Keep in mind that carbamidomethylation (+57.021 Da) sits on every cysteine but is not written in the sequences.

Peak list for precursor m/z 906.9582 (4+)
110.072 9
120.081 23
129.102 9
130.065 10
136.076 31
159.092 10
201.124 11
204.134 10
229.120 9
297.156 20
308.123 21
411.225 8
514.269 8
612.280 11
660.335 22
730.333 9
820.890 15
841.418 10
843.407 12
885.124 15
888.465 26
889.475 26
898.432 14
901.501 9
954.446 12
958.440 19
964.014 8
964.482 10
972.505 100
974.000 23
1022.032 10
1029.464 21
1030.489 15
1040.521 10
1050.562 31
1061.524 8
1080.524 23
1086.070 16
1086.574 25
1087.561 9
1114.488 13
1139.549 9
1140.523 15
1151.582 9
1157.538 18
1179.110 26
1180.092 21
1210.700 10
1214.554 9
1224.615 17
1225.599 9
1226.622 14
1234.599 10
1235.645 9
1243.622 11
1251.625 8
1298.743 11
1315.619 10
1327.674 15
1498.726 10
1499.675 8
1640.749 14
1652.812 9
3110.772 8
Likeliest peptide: EVSLADDIEPAQGEAGVPAPHENPTAQQIMQLLR (prob. 90%)
Mods: none
Molecular formula: C155H250N44O54S
Monoisotopic mass: 3623.7890 Da
Cleavages seen: 12 of 33
From protein: Golgin subfamily A member 2 (Golga2, Q921M4)
Taxon: Mus musculus
Measured neutral mass: 3623.804 Da
Fragment annotation: 1298.743 -> y11+, 888.465 -> y15++, 972.505 -> y17++, 1022.032 -> y18++, 1050.562 -> y19++, 1086.070 -> y20++, 1179.110 -> y22++, 885.124 -> y25+++, 229.120 -> b2+, 730.333 -> b7+, 843.407 -> b8+, 1140.523 -> b11+, 964.014 -> y17-NH3++, 1234.599 -> y23-NH3++, 411.225 -> b4-H2O+, 954.446 -> b9-H2O+, 201.124 -> a2+, 297.156 -> int. PAQ, 110.072 -> imm. H, 1086.574 -> y20++ iso1

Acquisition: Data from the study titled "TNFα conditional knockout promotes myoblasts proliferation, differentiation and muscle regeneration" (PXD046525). The biological source of the sample is Mus musculus. Experimental condition: material: primary myoblasts; genotype: floxed control (Tnf flox); time: 2 days differentiation; extract: nuclear protein fraction. The proteins were cleaved with trypsin. Mass spectrometer Orbitrap Exploris 480, fragmentation HCD.